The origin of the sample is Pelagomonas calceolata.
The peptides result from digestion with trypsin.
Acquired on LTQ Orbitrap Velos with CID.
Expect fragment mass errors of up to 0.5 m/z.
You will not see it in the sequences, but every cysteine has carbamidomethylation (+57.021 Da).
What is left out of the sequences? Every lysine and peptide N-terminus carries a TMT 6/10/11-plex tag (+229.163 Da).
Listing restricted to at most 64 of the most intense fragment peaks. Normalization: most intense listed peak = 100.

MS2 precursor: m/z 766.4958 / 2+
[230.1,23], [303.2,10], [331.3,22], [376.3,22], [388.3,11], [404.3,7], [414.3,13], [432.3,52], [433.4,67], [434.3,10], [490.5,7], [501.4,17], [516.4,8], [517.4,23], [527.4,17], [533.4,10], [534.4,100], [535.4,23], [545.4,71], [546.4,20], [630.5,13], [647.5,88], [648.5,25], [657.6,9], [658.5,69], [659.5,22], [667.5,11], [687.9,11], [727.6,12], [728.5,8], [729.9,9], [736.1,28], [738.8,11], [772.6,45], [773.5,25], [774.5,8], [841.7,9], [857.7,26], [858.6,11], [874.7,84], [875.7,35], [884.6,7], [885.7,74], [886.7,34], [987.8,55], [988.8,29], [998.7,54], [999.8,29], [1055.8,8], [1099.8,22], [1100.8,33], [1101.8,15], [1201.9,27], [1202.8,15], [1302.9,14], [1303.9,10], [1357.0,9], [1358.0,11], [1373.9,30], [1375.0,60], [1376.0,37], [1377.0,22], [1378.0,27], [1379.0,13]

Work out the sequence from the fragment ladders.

Since the precursor at m/z 766.4958 has charge 2+, its neutral mass is 1530.977 Da.

The y series is read from the C-terminus and starts from water plus a proton (19.018):
y1 376.3: +357.3 = K(+229.16)
y2 433.4: +57.1 = G
y3 534.4: +101.0 = T
y4 647.5: +113.1 = L/I
y6 874.7: +227.2 = possibly A + R, or L/I + N, or Q + V (order not shown)
y7 987.8: +113.1 = L/I
y8 1100.8: +113.0 = L/I
y9 1201.9: +101.1 = T
Step from the final y ion to the whole peptide (MH+): 330.1 = T with the terminal +229.16

We read the b series from the N-terminus, starting from a proton (1.007):
b1 331.3: +330.3 = T with the terminal +229.16
b2 432.3: +101.0 = T
b3 545.4: +113.1 = L/I
b4 658.5: +113.1 = L/I
b5 772.6: +114.1 = N
b6 885.7: +113.1 = L/I
b7 998.7: +113.0 = L/I
b8 1099.8: +101.1 = T
From: last b ion; to: whole peptide (MH+ - H2O); difference: 414.2 = possibly G + K(+229.16) (order not shown)

With a calculated mass of 1530.975 Da, TTLLNLLTGK is the matched peptide. The mass differences alone cannot distinguish L from I.

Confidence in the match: 0.99
Marked peaks: 303.2: a1; 331.3: b1; 376.3: y1; 404.3: a2; 414.3: b2-H2O; 432.3: b2; 433.4: y2; 434.3: y2 13C; 516.4: y3-H2O; 517.4: a3 or y3-NH3; 527.4: b3-H2O; 534.4: y3; 535.4: y3 13C; 545.4: b3; 546.4: b3 13C; 630.5: a4 or y4-NH3; 647.5: y4; 648.5: y4 13C; 658.5: b4; 659.5: b4 13C; 772.6: b5; 773.5: b5 13C; 857.7: a6 or y6-NH3; 874.7: y6; 875.7: y6 13C; 885.7: b6; 886.7: b6 13C; 987.8: y7; 988.8: y7 13C; 998.7: b7; 999.8: b7 13C; 1099.8: b8; 1100.8: y8; 1101.8: y8 13C; 1201.9: y9; 1202.8: y9 13C